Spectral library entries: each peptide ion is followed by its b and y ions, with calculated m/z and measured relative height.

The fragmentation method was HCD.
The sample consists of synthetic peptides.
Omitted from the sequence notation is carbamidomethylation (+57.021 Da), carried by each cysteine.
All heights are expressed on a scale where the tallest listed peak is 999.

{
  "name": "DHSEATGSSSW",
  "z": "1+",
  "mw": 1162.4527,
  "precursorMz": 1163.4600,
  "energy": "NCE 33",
  "Mz": [205.097,253.093,292.129,340.125,379.161,466.193,469.168,540.205,624.262,641.253,695.299,698.274,785.306,824.342,872.338,911.374,959.370,1048.433],
  "abundance": [40,999,70,420,30,20,589,649,70,330,60,190,190,40,110,50,60,70],
  "ann": ["y1","b2","y2","b3","y3","y4","b4","b5","y6","b6","y7","b7","b8","y8","b9","y9","b10","y10"]
}

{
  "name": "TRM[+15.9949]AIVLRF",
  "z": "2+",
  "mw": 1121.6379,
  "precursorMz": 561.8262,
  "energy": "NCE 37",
  "Mz": [166.086,258.156,322.187,405.191,435.271,476.229,479.287,534.340,589.313,647.424,688.381,718.461,865.496],
  "abundance": [999,395,229,62,229,83,416,624,270,458,395,958,250],
  "ann": ["y1","b2","y2","b3","y3","b4","b8^2","y4","b5","y5","b6","y6","y7"]
}

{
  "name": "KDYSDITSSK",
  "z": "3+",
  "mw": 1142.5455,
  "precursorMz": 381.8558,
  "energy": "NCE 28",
  "Mz": [147.113,161.092,211.616,234.145,244.129,321.177,407.193,422.225,494.225,535.309,609.251,650.336,722.336],
  "abundance": [417,33,55,362,121,406,110,999,55,88,999,33,99],
  "ann": ["y1","y3^2","y4^2","y2","b2","y3","b3","y4","b4","y5","b5","y6","b6"]
}

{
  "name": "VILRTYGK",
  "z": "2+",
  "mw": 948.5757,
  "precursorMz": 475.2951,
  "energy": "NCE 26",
  "Mz": [147.113,204.134,213.160,367.198,369.219,425.761,468.245,482.345,624.346,737.430,746.456,803.477,850.515],
  "abundance": [170,180,290,20,140,300,30,30,90,999,200,270,250],
  "ann": ["y1","y2","b2","y3","y6^2","y7^2","y4","b4","y5","y6","b6","b7","y7"]
}